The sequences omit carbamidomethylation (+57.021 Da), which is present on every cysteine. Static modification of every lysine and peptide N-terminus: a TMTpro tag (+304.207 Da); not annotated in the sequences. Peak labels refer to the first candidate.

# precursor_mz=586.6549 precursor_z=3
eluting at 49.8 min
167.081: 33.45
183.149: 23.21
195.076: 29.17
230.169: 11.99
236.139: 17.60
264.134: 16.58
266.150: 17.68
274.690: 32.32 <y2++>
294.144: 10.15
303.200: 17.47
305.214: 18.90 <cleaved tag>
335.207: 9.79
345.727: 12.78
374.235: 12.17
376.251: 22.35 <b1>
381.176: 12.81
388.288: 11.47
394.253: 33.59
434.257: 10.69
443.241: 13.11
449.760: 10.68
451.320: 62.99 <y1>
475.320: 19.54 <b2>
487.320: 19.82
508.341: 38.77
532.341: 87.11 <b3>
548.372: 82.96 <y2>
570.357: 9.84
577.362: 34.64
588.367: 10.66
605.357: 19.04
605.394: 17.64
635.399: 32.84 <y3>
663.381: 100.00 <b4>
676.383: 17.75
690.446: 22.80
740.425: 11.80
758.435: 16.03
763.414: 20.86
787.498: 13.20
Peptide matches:
- AVGMPS(+79.97)PVSPK [90%]
- AVGMPSPVS(+79.97)PK [5%]
Mods: phosphorylation on S6; Chemical formula: C63[13C]14H131N14[15N]4O23PS; Calculated mass: 1756.9444 Da; Precursor mass error: -0.9 ppm; Explained intensity: 45%; Backbone bonds with an ion: 7 of 10; Protein: AF4/FMR2 family member 4 (AFF4, Q9UHB7); Protein's organism: Homo sapiens; Observed mass: 1756.943 Da; Residues whose order the peaks leave open: P5-V8

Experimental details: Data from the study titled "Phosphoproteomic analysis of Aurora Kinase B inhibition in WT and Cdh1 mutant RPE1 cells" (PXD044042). In terms of species, the sample is from Homo sapiens. Conditions of this sample: strain: RPE1; material: cells; tmt mix: wild type and Cdh1 mutant, barasertib and untreated. Proteolytic enzyme: trypsin. Which instrument and fragmentation? Orbitrap Eclipse and HCD.